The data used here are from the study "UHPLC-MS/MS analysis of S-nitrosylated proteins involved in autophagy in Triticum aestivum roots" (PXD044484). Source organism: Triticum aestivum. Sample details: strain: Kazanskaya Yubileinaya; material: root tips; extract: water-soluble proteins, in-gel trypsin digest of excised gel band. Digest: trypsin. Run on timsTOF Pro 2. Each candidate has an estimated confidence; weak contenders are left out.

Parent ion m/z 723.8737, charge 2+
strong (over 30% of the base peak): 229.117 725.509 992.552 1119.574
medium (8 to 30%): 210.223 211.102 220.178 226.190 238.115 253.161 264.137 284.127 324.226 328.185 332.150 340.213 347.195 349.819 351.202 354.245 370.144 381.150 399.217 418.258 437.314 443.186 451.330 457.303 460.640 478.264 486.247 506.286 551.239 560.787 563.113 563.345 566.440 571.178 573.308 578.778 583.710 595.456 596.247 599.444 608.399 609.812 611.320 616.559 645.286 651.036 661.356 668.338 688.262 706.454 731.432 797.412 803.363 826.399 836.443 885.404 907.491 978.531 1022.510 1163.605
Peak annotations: y5 = 563.345; y8 = 836.443; y9 = 907.491; y10 = 1022.510; y11 = 1119.574; y12++ = 609.812; b2 = 229.117; b3 = 328.185
Suggested sequence: EVVPDADSAVVFAK [highly likely, 90%]
Modified residues: none; Theoretical neutral mass: 1445.7402 Da; Precursor mass error: -5.1 ppm; Share of listed intensity explained: 20%; Neutral mass: 1445.733 Da; Order not shown by the fragments: E1-V2, D7-A9, V10-K14